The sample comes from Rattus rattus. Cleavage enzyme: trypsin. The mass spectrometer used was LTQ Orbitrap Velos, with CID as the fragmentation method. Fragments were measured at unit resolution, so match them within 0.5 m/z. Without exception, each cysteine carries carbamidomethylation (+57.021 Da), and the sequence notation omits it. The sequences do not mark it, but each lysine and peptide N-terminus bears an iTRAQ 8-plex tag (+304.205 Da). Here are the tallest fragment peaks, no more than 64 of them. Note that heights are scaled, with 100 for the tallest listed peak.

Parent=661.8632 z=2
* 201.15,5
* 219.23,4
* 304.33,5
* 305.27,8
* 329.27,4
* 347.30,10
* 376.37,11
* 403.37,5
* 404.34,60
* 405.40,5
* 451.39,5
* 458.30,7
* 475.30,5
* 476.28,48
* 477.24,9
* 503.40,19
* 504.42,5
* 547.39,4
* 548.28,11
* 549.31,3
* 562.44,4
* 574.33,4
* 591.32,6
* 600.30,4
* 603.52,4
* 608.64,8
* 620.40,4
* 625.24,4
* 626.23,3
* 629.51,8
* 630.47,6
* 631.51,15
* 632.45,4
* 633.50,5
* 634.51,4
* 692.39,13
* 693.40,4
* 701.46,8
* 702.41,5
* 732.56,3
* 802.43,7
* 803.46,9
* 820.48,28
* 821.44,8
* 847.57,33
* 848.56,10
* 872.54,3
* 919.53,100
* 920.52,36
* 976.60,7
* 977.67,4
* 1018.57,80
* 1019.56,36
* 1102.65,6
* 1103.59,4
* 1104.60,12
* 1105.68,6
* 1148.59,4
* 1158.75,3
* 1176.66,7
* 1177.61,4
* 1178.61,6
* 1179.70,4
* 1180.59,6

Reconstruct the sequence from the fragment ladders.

With a charge of 2+, the precursor at m/z 661.8632 amounts to 1321.712 Da as a neutral molecule.

From a start of water plus a proton (19.018), the y ions read from the C-terminal end:
y? 347.30: +328.28 = a gap of unknown composition
y? 476.28: +128.98 = E
y? 591.32: +115.04 = D
y? 692.39: +101.07 = T
y? 820.48: +128.09 = Q
y? 919.53: +99.05 = V
Remaining mass between the last y ion and MH+: 403.19 = V with the terminal +304.21

b series | from N-terminus | start H+ (1.007):
b1 404.34: +403.33 = V with the terminal +304.21
b2 503.40: +99.06 = V
b3 631.51: +128.11 = Q
b4 732.56: +101.05 = T
b5 847.57: +115.01 = D
b6 976.60: +129.03 = E
b8 1148.59: +171.99 = possibly A + T, or D + G (order not shown)
Last b ion to MH+ minus water: 156.12 = R

These singly charged ions give only part of the sequence: VVQTDE[171.99 Da]R.

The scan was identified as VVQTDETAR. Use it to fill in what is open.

Gap 171.99 -> TA (172.085)
Its calculated mass is 1321.714 Da, and the precursor gives 1321.712.

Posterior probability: 99%
Peak annotations: 347.30 is y3 +TAR, 476.28 is y4 +E, 591.32 is y5 +D, 692.39 is y6 +T, 820.48 is y7 +Q, 919.53 is y8 +V, 404.34 is b1 +V, 503.40 is b2 +V, 631.51 is b3 +Q, 732.56 is b4 +T, 847.57 is b5 +D, 976.60 is b6 +E, 1148.59 is b8 +TA, 329.27 is y3-H2O, 458.30 is y4-H2O, 574.33 is y5-NH3, 802.43 is y7-H2O, 803.46 is y7-NH3, 376.37 is a1, 603.52 is a3, 405.40 is b1+i, 477.24 is y4+i, 504.42 is b2+i, 632.45 is b3+i, 693.40 is y6+i, 821.44 is y7+i, 848.56 is b5+i, 920.52 is y8+i, 977.67 is b6+i